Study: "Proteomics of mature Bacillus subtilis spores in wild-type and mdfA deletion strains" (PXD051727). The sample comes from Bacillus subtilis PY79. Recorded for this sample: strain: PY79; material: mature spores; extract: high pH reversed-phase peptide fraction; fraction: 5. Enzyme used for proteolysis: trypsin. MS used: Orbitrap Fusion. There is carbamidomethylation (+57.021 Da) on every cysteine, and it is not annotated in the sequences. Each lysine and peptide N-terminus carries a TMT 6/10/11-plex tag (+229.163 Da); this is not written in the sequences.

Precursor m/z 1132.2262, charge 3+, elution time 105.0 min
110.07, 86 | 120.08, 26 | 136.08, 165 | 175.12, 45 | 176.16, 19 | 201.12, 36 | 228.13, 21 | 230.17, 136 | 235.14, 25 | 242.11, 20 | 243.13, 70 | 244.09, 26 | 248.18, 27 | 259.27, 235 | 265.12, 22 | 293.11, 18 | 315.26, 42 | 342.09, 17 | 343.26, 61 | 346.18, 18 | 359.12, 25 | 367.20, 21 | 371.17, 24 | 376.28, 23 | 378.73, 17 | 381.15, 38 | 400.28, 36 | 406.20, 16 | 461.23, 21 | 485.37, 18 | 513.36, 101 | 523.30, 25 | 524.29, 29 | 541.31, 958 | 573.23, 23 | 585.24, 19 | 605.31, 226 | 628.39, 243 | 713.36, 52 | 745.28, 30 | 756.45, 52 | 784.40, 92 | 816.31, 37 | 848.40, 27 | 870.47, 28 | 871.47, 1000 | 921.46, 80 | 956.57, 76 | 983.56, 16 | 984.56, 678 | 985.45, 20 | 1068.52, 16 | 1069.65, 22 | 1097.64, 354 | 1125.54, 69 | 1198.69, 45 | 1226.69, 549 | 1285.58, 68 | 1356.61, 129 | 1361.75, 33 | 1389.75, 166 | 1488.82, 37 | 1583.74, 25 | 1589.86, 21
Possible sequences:
1. IGLDQDILEYVTSANIACGFHAGDPSVM(+15.99)R (confidence 0.99)
Formula: C144[13C]4H233N38[15N]O48S2
Monoisotopic mass: 3393.6536 Da
Intensity explained: 90%
Bond coverage: 16 of 28
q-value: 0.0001
Source protein: 5-oxoprolinase subunit A (pxpA, P42963)
Precursor neutral mass: 3393.657 Da
What each peak is:
- 175.12: y1
- 605.31: y5
- 848.40: y8
- 985.45: y9
- 343.26: b1
- 400.28: b2
- 513.36: b3
- 628.39: b4
- 756.45: b5
- 871.47: b6
- 984.56: b7
- 1097.64: b8
- 1226.69: b9
- 1389.75: b10
- 1488.82: b11
- 1589.86: b12
- 541.31: y5-CH4SO
- 713.36: y7-CH4SO
- 784.40: y8-CH4SO
- 921.46: y9-CH4SO
- 1068.52: y10-CH4SO
- 1125.54: y11-CH4SO
- 1285.58: y12-CH4SO
- 1356.61: y13-CH4SO
- 1583.74: y15-CH4SO
- 315.26: a1
- 485.37: a3
- 956.57: a7
- 1069.65: a8
- 1198.69: a9
- 1361.75: a10
- 201.12: int(VT)
- 228.13: int(NI)
- 243.13: int(LE)
- 244.09: int(DQ)
- 265.12: int(EY-CO)
- 293.11: int(EY)
- 359.12: int(DQD)
- 381.15: int(HAGD)
- 406.20: int(LEY)
- 110.07: H immonium
- 120.08: F immonium
- 136.08: Y immonium
- 230.17: intact tag